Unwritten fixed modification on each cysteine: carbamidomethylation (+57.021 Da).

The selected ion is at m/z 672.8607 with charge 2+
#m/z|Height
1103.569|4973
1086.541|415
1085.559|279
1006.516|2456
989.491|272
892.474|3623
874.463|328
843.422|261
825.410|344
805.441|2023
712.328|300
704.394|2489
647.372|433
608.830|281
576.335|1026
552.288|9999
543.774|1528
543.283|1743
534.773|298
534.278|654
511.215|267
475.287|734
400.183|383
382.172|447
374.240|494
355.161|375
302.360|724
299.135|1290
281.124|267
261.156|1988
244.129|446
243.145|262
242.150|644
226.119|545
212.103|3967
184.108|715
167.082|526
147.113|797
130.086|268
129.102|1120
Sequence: AGIPNSTGATTINK (99%)
Elemental formula: C56H97N17O21
Calculated monoisotopic mass: 1343.7045 Da
Error: +1.7 ppm
Explained intensity: 91%
Neutral mass: 1343.707 Da
Residues whose order the peaks leave open: A1-G2
What each peak is: 129.102 -> y1-H2O | 130.086 -> y1-NH3 | 147.113 -> y1 | 184.108 -> int(PN-CO) | 212.103 -> int(PN) | 242.150 -> b3 | 243.145 -> y2-H2O | 244.129 -> y2-NH3 | 261.156 -> y2 | 281.124 -> int(PNS-H2O) | 299.135 -> int(PNS) | 374.240 -> y3 | 400.183 -> int(PNST) | 475.287 -> y4 | 543.283 -> y11-H2O++ | 543.774 -> y11-NH3++ | 552.288 -> y11++ | 576.335 -> y5 | 608.830 -> y12++ | 647.372 -> y6 | 704.394 -> y7 | 805.441 -> y8 | 874.463 -> y9-H2O | 892.474 -> y9 | 989.491 -> y10-NH3 | 1006.516 -> y10 | 1085.559 -> y11-H2O | 1086.541 -> y11-NH3 | 1103.569 -> y11

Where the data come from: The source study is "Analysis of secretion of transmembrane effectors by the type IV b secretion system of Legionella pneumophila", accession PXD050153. Sample from Legionella pneumophila. The digest was prepared with trypsin. MS/MS on Q Exactive, fragmentation by HCD.